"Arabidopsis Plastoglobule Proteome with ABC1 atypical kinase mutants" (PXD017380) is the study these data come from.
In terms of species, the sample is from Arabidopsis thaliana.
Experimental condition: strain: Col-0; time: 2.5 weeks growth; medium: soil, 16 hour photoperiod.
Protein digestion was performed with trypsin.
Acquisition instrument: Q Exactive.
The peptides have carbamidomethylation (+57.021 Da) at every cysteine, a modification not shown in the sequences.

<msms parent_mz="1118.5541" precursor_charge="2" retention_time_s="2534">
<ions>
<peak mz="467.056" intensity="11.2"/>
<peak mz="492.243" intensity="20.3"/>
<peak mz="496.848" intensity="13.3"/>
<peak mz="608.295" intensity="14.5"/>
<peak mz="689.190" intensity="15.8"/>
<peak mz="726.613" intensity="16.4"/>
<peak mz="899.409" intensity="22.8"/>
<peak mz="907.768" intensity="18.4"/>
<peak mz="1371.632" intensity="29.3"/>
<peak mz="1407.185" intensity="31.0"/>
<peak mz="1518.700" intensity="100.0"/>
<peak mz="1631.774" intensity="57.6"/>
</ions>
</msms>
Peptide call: YISGAILFEETLYQSTTDGK, 90%
Modifications: none; Mass error: -0.5 ppm; Matched intensity: 70%; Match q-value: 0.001; Peptide ends: one end was not made by the enzyme; Residues the ladder does not order: Y1-A5, E9-L12, Y13-Q14, S15-K20
Assignments: b5 = 492.243, y6 = 608.295, y8 = 899.409, y12 = 1371.632, y13 = 1518.700, y14 = 1631.774